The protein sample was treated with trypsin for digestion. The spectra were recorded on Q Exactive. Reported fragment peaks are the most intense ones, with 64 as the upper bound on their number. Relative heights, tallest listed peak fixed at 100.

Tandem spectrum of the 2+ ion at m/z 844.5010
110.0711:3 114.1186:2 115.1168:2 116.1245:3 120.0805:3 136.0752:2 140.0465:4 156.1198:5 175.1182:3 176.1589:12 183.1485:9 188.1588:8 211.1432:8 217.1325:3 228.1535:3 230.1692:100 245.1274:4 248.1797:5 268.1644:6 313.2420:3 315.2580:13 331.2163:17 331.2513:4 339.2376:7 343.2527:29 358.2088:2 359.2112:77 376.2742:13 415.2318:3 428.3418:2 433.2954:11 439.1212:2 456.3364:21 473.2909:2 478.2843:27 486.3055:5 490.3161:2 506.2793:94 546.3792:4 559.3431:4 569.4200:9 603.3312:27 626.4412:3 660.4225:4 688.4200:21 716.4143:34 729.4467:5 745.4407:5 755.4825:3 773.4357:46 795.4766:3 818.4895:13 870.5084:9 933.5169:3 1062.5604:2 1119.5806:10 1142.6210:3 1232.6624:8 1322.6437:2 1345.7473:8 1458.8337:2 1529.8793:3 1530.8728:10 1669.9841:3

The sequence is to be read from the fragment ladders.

The neutral mass is 1686.987 Da for the 2+ precursor at m/z 844.5010.

y ladder (C-terminus first), start = water + proton (19.018):
y1 376.2742: +357.2564 = K(+229.16)
y2 433.2954: +57.0212 = G
y3 546.3792: +113.0838 = L/I
y4 660.4225: +114.0433 = N
y6 818.4895: +158.0670 = tentatively A + S, or G + T, order unknown
y7 933.5169: +115.0274 = D
y8 1062.5604: +129.0435 = E
y9 1119.5806: +57.0202 = G
y10 1232.6624: +113.0818 = L/I
y11 1345.7473: +113.0849 = L/I
Gap between the last y ion and the whole peptide (MH+): 342.25 = L/I with the terminal +229.16

b-ion ladder, read starting at the N-terminus, from a single proton (1.007):
b1 343.2527: +342.2454 = L/I with the terminal +229.16
b2 456.3364: +113.0837 = L/I
b3 569.4200: +113.0836 = L/I
b4 626.4412: +57.0212 = G
b5 755.4825: +129.0413 = E
b6 870.5084: +115.0259 = D
b(n) 1142.6210: +272.1126 = a gap, left open
Going from the last b ion to the whole peptide (MH+ minus water): 527.36 = a gap, left open

That gives (+229.16)-LLLGED<gap 158.0670>NLGK(+229.16); these steps do not settle the rest. L stands for leucine or isoleucine, which have the same mass.

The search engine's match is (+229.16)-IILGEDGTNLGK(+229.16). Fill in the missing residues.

- GT: calculated 158.069, observed 158.0670
Whole peptide: calculated 1686.992 Da, measured 1686.987.

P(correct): 99%
Explained peaks: 376.2742 = y1, 433.2954 = y2, 546.3792 = y3, 660.4225 = y4, 818.4895 = y6, 933.5169 = y7, 1062.5604 = y8, 1119.5806 = y9, 1232.6624 = y10, 1345.7473 = y11, 343.2527 = b1, 456.3364 = b2, 569.4200 = b3, 626.4412 = b4, 755.4825 = b5, 870.5084 = b6, 1142.6210 = b9, 315.2580 = a1, 428.3418 = a2, 230.1692 = tag ion